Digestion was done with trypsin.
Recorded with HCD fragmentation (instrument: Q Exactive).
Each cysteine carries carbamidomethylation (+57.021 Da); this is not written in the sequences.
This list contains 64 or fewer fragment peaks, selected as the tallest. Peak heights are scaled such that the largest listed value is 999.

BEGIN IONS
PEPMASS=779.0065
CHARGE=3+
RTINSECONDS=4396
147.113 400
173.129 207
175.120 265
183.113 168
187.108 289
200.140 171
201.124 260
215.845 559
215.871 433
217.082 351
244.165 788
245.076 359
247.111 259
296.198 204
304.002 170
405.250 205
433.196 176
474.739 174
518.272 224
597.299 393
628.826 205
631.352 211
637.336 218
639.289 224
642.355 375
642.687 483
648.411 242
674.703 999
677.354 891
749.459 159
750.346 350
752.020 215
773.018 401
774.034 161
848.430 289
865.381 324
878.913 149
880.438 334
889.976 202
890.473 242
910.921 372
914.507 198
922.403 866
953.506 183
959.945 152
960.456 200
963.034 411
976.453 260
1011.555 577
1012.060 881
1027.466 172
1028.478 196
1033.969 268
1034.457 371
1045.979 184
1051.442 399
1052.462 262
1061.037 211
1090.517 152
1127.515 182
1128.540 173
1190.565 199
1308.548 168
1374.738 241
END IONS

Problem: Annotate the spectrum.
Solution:
mz,ion
175.120,y1
639.289,y4
865.381,y6
433.196,y6 2+
922.403,y7
1051.442,y8
1308.548,y10
1045.979,y16 2+
245.076,b2
597.299,b5
880.438,b7
1027.466,b8
217.082,a2
1028.478,b8 13C

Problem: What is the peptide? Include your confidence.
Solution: DEPRVPWM[Oxidation]EQEGPEYWDR, 0.99

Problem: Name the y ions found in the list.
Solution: y1, y4, y6, y7, y8, y10 and y16.

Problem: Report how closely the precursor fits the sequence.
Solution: Calculated m/z: 779.0077; error: -1.5 ppm.

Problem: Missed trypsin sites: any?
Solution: Yes; the enzyme missed 1, after R4.